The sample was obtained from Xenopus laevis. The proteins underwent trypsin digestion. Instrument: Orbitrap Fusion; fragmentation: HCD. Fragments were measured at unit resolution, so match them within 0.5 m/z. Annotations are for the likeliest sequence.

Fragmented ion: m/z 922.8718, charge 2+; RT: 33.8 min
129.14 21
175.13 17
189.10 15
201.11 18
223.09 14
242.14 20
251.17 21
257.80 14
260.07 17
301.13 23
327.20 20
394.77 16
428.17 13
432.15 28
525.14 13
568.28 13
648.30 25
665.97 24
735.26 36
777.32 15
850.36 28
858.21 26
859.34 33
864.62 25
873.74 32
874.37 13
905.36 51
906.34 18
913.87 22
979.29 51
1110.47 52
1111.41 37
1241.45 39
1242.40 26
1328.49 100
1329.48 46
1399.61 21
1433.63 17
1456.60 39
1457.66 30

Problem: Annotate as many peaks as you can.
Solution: y12 at 1328.49 | y10 at 1110.47 | y9 at 979.29 | y12 M+1 at 1329.48 | y11 at 1241.45 | y14 at 1456.60 | y10 M+1 at 1111.41 | y7 or b8 at 735.26 | y14 M+1 at 1457.66 | y8 at 850.36 | y4 at 432.15 | y11 M+1 at 1242.40 | y6 at 648.30 | y3 at 301.13 | precursor-H2O++ at 913.87 | y1-H2O at 129.14 | y13 at 1399.61 | b3-H2O at 242.14 | b3 at 260.07 | b2 at 189.10 | b5-H2O at 428.17

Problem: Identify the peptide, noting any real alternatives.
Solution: TSAEGASMMEDSSEMGPK (confidence 99%)

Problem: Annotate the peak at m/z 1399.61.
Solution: The identity of the m/z 1399.61 peak is y13: the last 13 residues (ASMMEDSSEMGPK), charge 1+.

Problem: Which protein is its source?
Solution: Vitellogenin-A2 (P18709), residues 953 to 970 (shared; other genes: 1).

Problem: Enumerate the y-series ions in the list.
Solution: y3, y4, y6, y8, y9, y10, y11, y12, y13 and y14.

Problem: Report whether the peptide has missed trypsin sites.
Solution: Count: 0.